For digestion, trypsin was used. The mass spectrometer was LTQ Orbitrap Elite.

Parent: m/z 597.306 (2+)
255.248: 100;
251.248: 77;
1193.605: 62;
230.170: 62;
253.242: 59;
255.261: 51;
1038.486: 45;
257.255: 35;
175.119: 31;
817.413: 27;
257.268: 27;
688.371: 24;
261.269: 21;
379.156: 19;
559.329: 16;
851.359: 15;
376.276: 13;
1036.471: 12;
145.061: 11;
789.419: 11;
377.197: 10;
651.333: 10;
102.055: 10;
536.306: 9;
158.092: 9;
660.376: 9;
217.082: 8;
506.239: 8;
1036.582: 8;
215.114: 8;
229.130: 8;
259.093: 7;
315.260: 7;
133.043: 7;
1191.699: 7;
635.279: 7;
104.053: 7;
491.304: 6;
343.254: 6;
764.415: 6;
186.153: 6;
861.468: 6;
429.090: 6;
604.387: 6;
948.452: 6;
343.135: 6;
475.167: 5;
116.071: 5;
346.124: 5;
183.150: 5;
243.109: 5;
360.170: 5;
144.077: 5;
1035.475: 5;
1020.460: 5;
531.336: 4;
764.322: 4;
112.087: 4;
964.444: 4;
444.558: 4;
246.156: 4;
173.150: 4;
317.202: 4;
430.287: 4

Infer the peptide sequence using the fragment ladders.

The 2+ precursor ion, m/z 597.306, has neutral mass 1192.597 Da.

Take water plus a proton (19.018) as the start and read the y series from the C-terminus:
y1 175.119: +156.101 = R
y2 246.156: +71.037 = A
y3 377.197: +131.041 = M
y4 506.239: +129.042 = E
y5 635.279: +129.040 = E
y6 764.322: +129.043 = E
y7 851.359: +87.037 = S
From the last y ion up to MH+: 342.25 = L/I with the terminal +229.16

The b ladder begins at 1.007 (a proton) and is read from the N-terminus:
b1 343.254: +342.247 = L/I with the terminal +229.16
b2 430.287: +87.033 = S
b3 559.329: +129.042 = E
b4 688.371: +129.042 = E
b5 817.413: +129.042 = E
b6 948.452: +131.039 = M
Subtract the last b ion from the whole peptide (MH+, less water): 227.14 = a gap that fits A + R, or L/I + N, or Q + V (order open)

Sequence matched: [+229.1629]-LSEEEMAR (theoretical mass 1192.596 Da). Caveat: nothing in these steps tells L from I.

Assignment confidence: 99%
Fragment assignments:
* 175.119 = y1
* 246.156 = y2
* 377.197 = y3
* 506.239 = y4
* 635.279 = y5
* 764.322 = y6
* 851.359 = y7
* 343.254 = b1
* 430.287 = b2
* 559.329 = b3
* 688.371 = b4
* 817.413 = b5
* 948.452 = b6
* 158.092 = y1-NH3
* 229.130 = y2-NH3
* 360.170 = y3-NH3
* 315.260 = a1
* 531.336 = a3
* 660.376 = a4
* 789.419 = a5
* 1193.605 = parent
* 346.124 = internal-SEE
* 475.167 = internal-SEEE
* 102.055 = immonium E
* 104.053 = immonium M
* 112.087 = immonium R-NH3
* 230.170 = tag ion